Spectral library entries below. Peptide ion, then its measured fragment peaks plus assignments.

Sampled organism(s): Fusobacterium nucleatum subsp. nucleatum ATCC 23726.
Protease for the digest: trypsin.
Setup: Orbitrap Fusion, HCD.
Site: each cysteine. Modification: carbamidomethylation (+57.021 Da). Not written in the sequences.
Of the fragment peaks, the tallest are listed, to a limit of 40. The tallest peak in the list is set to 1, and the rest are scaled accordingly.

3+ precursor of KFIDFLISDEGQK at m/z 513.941
912.58,0.07 799.49,0.37 776.38,0.22[y7] 764.44,0.23[b6] 736.44,0.08[a6]
670.45,0.15 663.30,0.58[y6] 651.35,0.28[b5] 623.36,0.07[a5] 576.26,0.15[y5]
557.37,0.09 504.28,0.11[b4] 498.28,0.16 470.28,0.13 461.24,0.20[y4]
458.28,0.11 439.72,0.07 439.26,0.10 389.26,0.10[b3] 385.19,0.29
376.19,0.17[FID internal] 344.18,0.14 343.23,1.00 332.19,0.17[y3] 326.17,0.18
310.18,0.08 258.15,0.07[y2-NH3] 243.13,0.12 233.17,0.08 227.18,0.23
215.14,0.12 203.07,0.08 199.18,0.81 197.13,0.15 185.17,0.08
169.13,0.11 149.17,0.08 147.11,0.29[y1] 136.08,0.27 130.09,0.10[y1-NH3]
Estimated probability: 99%

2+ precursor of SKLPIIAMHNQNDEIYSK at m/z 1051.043
1772.89,0.26[y15] 1562.74,0.18[y13] 1449.66,0.35[y12] 1408.70,0.75 1399.64,0.50
1378.63,0.26[y11] 1376.68,0.21 1336.65,0.23 1275.64,0.37 1263.59,0.34
1247.58,0.39[y10] 1134.55,0.20 1110.51,0.24[y9] 1053.45,0.17 896.54,0.28
886.94,0.32[y15^2] 864.46,0.21 715.35,0.21 692.40,1.00 558.26,0.21
539.36,0.20[b5] 511.30,0.19 489.24,0.18 433.21,0.29 405.22,0.21
397.21,0.69[y3] 395.27,0.31[PIIA internal] 390.17,0.23 329.22,0.64[b3] 324.23,0.42[LPI internal]
320.13,0.60 311.21,0.48[b3-H2O] 270.18,0.32 260.20,0.24 234.15,0.44[y2]
216.14,0.74[b2] 211.14,0.50 183.15,0.45 175.12,0.23 173.45,0.28
Estimated probability: 99%